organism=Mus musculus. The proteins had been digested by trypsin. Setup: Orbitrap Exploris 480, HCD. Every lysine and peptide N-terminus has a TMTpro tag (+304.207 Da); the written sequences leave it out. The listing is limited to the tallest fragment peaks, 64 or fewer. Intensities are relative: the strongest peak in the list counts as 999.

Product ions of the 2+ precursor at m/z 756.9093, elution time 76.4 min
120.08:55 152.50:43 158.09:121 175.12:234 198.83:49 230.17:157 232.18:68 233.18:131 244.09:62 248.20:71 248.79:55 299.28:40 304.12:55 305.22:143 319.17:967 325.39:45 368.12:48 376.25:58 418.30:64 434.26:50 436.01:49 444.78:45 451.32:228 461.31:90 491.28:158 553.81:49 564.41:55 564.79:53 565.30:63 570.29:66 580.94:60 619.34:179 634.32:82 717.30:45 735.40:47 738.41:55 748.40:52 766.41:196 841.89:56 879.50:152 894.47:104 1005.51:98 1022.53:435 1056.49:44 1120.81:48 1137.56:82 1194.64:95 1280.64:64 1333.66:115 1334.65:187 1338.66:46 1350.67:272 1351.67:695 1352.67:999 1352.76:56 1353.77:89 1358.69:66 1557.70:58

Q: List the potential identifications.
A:
1) ADQFLVTDSGR [very strong]

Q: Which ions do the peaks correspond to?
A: 175.12 y1+ +R, 319.17 y3+ +SG, 634.32 y6+ +VTD, 894.47 y8+ +FL, 1022.53 y9+ +Q, 1137.56 y10+ +D, 376.25 b1+ +A, 491.28 b2+ +D, 619.34 b3+ +Q, 766.41 b4+ +F, 879.50 b5+ +L, 1194.64 b8+ +VTD, 158.09 y1-NH3+, 1005.51 y9-NH3+, 738.41 a4+, 748.40 parent-NH3++, 304.12 internal TDS, 120.08 imm F, 305.22 cleaved tag

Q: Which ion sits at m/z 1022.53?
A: You are looking at y9+ at m/z 1022.53, which corresponds to the last 9 residues (QFLVTDSGR), charge 1+.

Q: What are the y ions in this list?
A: y1, y3, y6, y8, y9 and y10.

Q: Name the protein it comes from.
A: Nucleolar protein 11 (Nol11, Q8BJW5), residues 31 to 41.